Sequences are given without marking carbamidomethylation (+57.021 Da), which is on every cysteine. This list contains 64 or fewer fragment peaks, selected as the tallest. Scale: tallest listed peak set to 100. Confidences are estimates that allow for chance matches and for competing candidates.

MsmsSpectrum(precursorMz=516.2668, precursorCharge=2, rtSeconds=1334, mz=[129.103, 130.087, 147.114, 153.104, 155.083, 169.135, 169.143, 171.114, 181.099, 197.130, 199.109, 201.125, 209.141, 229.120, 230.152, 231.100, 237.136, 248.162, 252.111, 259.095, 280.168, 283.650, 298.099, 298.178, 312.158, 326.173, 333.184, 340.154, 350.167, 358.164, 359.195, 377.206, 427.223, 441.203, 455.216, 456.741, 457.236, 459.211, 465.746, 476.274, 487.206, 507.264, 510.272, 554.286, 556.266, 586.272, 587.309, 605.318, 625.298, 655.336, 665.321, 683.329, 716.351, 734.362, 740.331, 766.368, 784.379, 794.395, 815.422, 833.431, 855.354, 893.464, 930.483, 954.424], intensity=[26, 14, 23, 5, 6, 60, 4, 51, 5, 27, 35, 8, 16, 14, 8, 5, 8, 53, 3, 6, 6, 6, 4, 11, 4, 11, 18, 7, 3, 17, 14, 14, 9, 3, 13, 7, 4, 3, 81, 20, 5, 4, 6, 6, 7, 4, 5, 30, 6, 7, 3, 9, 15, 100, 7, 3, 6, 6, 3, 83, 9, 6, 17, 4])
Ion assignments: y1-H2O (129.10), y1-NH3 (130.09), y1 (147.11), internal PV-CO (169.14), a2 (171.11), b2-H2O (181.10), internal PV (197.13), b2 (199.11), internal VE-CO (201.13), internal VE (229.12), y2-H2O (230.15), internal ET (231.10), y2 (248.16), internal EE (259.10), b3-H2O (280.17), b3 (298.18), internal PVE (326.17), internal VEE-H2O (340.15), internal VEE (358.16), y3-H2O (359.20), y3 (377.21), b4 (427.22), internal PVEE (455.22), y8-H2O++ (456.74), y8-NH3++ (457.24), internal EVET (459.21), y8++ (465.75), y4 (476.27), internal EEVE (487.21), precursor-H2O++ (507.26), internal PVEEV (554.29), b5 (556.27), y5-H2O (587.31), y5 (605.32), b6 (655.34), internal PVEEVE (683.33), y6-H2O (716.35), y6 (734.36), b7-H2O (766.37), b7 (784.38), y7-H2O (815.42), y7 (833.43), y8 (930.48)
Peptide: TPVEEVETK
Estimated confidence: high
Other candidates: n/a
PTMs: none | Formula: C44H74N10O18 | Calculated monoisotopic mass: 1030.5183 Da | Precursor error: +0.8 ppm | Taxon: Trichoplusia ni | Precursor neutral mass: 1030.519 Da | Order not shown by the fragments: none

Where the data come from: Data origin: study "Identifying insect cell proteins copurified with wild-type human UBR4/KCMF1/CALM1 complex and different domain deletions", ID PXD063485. The material is from Trichoplusia ni. The sample: strain: High Five cells; material: purified recombinant human UBR4/KCMF1/CALM1 complex with copurified insect proteins; extract: HisTrap affinity and size-exclusion purification. Peptides were generated by digestion with trypsin. Spectra from Orbitrap Exploris 480, fragmentation method HCD.